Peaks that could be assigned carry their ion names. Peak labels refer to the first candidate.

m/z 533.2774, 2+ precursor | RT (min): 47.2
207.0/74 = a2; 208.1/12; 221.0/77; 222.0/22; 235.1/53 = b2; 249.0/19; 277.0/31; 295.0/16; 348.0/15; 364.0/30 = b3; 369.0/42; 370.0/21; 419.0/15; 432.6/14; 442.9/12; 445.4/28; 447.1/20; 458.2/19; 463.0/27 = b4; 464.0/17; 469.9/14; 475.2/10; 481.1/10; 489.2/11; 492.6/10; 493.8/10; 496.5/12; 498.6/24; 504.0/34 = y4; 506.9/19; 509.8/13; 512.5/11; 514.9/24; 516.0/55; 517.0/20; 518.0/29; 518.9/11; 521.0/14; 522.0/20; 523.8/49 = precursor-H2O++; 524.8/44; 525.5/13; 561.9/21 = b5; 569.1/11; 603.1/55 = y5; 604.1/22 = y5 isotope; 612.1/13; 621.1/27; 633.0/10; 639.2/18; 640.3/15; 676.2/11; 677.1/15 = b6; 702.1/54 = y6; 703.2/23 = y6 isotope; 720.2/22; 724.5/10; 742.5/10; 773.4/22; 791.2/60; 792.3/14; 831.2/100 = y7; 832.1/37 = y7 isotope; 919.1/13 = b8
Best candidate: SFEVVDEIK [99%]
Modified residues: none | Formula: C48H76N10O17 | Calculated mass: 1064.5390 Da | Precursor mass error: +1.2 ppm | Share of listed intensity explained: 38% | Precursor neutral mass: 1064.540 Da | Residues whose order the peaks leave open: S1-F2, E7-I8

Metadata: Protease used: trypsin. Precursors were fragmented using CID. Fragment tolerance: 0.5 m/z.